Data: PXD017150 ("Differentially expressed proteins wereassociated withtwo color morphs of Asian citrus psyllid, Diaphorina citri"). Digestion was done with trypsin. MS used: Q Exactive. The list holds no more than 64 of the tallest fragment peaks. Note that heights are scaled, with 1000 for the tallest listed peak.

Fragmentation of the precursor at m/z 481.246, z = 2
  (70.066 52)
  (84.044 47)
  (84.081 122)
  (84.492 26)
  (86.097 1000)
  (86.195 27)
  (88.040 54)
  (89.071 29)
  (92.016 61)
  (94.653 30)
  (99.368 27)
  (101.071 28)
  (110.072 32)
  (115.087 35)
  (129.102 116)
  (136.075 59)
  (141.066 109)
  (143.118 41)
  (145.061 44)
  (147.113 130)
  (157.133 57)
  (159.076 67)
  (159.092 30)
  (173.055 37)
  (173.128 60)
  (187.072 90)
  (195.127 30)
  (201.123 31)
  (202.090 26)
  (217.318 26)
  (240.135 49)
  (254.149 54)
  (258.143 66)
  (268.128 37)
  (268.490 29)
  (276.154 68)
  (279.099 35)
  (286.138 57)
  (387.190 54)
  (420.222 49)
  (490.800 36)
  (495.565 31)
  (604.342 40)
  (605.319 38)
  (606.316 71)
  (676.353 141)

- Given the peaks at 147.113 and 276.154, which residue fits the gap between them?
  Peak-to-peak difference 129.041; matches glutamate (E), residue mass 129.043.

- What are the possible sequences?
  DGLASLEEK, firm, 98%

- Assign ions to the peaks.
  y1 (147.113) | y2 (276.154) | y5 (605.319) | y6 (676.353) | b2 (173.055) | b3 (286.138) | y1-18 (129.102) | y3-18 (387.190) | b3-18 (268.128) | a1 (88.040) | a2 (145.061) | a3 (258.143) | int. AS-18 (141.066) | int. AS (159.076) | int. SL-28 (173.128) | int. SL (201.123) | imm E-18 (84.044) | imm K-17 (84.081) | imm L/I (86.097)

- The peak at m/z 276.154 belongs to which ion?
  Peak at m/z 276.154, assigned y2: the last 2 residues (EK), charge 1+.

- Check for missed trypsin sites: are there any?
  None were missed.

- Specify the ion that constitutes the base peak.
  You are looking at imm L/I at m/z 86.097, which corresponds to the immonium ion of leucine or isoleucine.

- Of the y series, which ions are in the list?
  y1, y2, y5 and y6.